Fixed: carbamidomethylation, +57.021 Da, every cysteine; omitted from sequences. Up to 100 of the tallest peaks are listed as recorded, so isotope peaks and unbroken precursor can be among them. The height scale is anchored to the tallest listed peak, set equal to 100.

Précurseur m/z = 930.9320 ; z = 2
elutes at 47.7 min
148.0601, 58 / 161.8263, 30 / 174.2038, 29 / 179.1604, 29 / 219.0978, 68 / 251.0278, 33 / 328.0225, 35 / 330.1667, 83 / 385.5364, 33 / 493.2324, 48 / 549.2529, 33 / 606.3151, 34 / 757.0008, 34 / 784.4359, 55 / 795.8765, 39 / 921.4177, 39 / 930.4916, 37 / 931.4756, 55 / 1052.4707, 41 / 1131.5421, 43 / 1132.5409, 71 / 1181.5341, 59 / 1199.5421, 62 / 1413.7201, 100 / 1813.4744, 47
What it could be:
  TDLYLADEMFITGTAAE (very strong)
PTMs: none
Precursor error: -0.2 ppm
Matched intensity: 44%
Cleavages seen: 9 of 16
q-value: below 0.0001
Neutral mass: 1859.849 Da
Order not shown by the fragments: T1-L3, A6-E8, T12-A15
Assigned peaks: 148.0601 -> y1; 219.0978 -> y2; 330.1667 -> b3; 493.2324 -> b4; 549.2529 -> y6; 606.3151 -> b5; 921.4177 -> b8; 1052.4707 -> b9; 1181.5341 -> b10-18; 1199.5421 -> b10

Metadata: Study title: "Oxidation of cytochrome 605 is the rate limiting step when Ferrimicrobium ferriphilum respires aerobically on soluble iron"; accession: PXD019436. Species: Ferrimicrobium acidiphilum DSM 19497. Sample details: strain: DSM 19497; material: cells. Proteins were subjected to digestion with trypsin. Spectra were recorded on Orbitrap Fusion using HCD fragmentation.